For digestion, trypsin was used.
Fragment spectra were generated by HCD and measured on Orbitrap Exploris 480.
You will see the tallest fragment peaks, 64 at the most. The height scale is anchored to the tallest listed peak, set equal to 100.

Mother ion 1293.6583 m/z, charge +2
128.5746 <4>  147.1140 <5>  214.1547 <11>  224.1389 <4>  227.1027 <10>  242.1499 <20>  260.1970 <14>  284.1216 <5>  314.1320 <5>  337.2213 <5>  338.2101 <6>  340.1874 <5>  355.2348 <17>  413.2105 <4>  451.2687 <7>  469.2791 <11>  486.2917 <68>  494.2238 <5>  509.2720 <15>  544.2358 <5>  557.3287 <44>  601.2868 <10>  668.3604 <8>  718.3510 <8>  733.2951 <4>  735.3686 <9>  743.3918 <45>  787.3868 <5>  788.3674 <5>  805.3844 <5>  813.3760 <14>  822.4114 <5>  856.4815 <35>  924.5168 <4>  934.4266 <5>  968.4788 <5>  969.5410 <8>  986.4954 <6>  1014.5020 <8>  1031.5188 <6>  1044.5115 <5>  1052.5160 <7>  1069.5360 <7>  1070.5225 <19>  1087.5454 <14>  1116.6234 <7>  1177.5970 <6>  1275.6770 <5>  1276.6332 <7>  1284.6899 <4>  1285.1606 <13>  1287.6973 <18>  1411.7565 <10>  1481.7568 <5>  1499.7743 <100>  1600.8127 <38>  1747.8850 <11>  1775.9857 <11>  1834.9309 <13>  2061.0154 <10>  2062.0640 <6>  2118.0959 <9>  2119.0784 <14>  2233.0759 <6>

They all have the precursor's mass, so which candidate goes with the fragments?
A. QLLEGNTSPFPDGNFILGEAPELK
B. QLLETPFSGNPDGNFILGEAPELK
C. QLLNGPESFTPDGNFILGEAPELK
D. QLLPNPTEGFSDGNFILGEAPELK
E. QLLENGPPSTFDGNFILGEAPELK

Pick C, QLLNGPESFTPDGNFILGEAPELK.

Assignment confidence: 99%
Ions assigned: 147.1140: y1; 214.1547: a2; 224.1389: b2-H2O; 227.1027: int(PE); 242.1499: b2; 260.1970: y2; 284.1216: int(GPE); 314.1320: int(PES); 337.2213: b3-H2O; 338.2101: b3-NH3; 340.1874: int(PEL); 355.2348: b3; 451.2687: b4-H2O; 469.2791: b4; 486.2917: y4; 509.2720: b5-NH3; 557.3287: y5; 668.3604: y6-H2O; 735.3686: b7-NH3; 743.3918: y7; 822.4114: b8-NH3; 856.4815: y8; 968.4788: b9-H2O; 986.4954: b9; 1069.5360: b10-H2O; 1070.5225: b10-NH3; 1087.5454: b10; 1116.6234: y10; 1285.1606: precursor-NH3²⁺; 1287.6973: y12; 1481.7568: y14-H2O; 1499.7743: y14; 1600.8127: y15; 1747.8850: y16; 1834.9309: y17; 2061.0154: y19